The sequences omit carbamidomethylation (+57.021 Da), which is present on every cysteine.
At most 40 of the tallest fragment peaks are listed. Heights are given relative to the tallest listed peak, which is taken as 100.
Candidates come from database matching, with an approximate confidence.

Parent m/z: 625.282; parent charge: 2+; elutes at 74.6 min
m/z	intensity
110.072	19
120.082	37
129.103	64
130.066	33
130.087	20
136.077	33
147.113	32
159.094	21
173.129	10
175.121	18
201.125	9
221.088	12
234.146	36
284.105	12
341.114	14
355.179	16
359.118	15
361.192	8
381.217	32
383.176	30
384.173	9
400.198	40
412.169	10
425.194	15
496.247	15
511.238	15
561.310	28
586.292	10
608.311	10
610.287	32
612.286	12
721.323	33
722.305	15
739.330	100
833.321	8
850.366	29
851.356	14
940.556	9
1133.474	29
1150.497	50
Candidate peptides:
#1 VD(-h2o)WQENDFSK - strong
Modifications: dehydration on D2 | Theoretical neutral mass: 1248.5411 Da | Bond coverage: 8 of 9 | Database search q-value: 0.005 | From protein: Acetyl-CoA carboxylase 1 (ACACA, Q13085) | Taxon: Homo sapiens | Observed mass: 1248.549 Da
Identified fragments: y1 at 147.113; y2 at 234.146; y3 at 381.217; y4 at 496.247; y5 at 610.287; y6 at 739.330; y9 at 1150.497; b3 at 383.176; b4 at 511.238; y1-H2O at 129.103; y1-NH3 at 130.087; y6-H2O at 721.323; y6-NH3 at 722.305; y7-NH3 at 850.366; y7-H2O 2+ at 425.194; y9-NH3 at 1133.474; b7-H2O at 851.356; a3 at 355.179; D(-h2o)W internal at 284.105; imm. F at 120.082; imm. W at 159.094

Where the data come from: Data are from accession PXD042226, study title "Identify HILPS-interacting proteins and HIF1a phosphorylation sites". Sampled organism(s): Homo sapiens. Conditions of this sample: material: RNA pull-down eluate; treatment: bait: biotinylated sense HILPS RNA. The protease used was trypsin. Mass spectrometer Q Exactive, fragmentation HCD.